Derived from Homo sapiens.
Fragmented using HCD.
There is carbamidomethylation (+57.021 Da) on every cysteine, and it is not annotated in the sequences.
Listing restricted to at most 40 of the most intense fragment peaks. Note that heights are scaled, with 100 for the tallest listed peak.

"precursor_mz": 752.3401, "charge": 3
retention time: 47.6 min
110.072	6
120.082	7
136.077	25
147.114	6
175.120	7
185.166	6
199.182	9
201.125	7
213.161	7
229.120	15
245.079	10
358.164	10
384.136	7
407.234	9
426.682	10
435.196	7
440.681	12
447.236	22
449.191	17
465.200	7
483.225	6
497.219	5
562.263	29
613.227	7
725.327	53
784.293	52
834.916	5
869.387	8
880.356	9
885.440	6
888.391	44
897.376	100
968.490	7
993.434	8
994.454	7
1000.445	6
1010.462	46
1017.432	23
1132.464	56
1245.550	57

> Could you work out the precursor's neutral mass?
Neutral mass: 2253.998 Da; formula: (m/z − 1.00728) × 3.

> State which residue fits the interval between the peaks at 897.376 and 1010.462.
gap=113.086; residue=leucine or isoleucine (L/I); residue mass=113.084

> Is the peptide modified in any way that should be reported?
Modifications to report: none.

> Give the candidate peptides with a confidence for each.
SGHDTDGNLIIDEYYDNTGR 99%

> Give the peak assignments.
110.072 -> imm H, 136.077 -> imm Y, 175.120 -> y1, 201.125 -> int ID-CO, 229.120 -> int ID, 245.079 -> int DE, 358.164 -> int IDE, 384.136 -> b8-NH3^2+, 440.681 -> b9-NH3^2+, 447.236 -> y4, 449.191 -> b9^2+, 497.219 -> b10-NH3^2+, 562.263 -> y5, 613.227 -> b6, 725.327 -> y6, 784.293 -> b8, 869.387 -> a9, 880.356 -> b9-NH3, 888.391 -> y7, 897.376 -> b9, 993.434 -> b10-NH3, 1010.462 -> b10, 1017.432 -> y8, 1132.464 -> y9, 1245.550 -> y10

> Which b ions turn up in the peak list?
b6, b8, b9 and b10.

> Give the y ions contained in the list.
y1, y4, y5, y6, y7, y8, y9 and y10.